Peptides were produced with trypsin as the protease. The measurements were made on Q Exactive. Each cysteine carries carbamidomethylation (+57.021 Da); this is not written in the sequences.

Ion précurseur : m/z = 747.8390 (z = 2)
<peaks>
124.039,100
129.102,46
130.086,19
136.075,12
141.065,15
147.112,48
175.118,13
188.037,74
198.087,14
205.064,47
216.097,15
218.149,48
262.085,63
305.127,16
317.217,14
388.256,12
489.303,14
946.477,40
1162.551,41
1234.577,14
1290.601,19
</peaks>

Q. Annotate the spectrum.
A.
- 262.09: b3
- 147.11: y1
- 218.15: y2
- 205.06: b2
- 129.10: y1-H2O
- 1162.55: y11
- 946.48: y9
- 130.09: y1-NH3
- 1290.60: y13
- 141.07: b2-CH4SO
- 216.10: int GAS
- 317.22: y3
- 198.09: b3-CH4SO
- 489.30: y5
- 388.26: y4

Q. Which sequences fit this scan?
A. GM[Oxidation]GASEDDVQTAVAK [0.99]

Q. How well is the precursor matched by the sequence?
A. By calculation the m/z is 747.8407, which means an error of -2.2 ppm.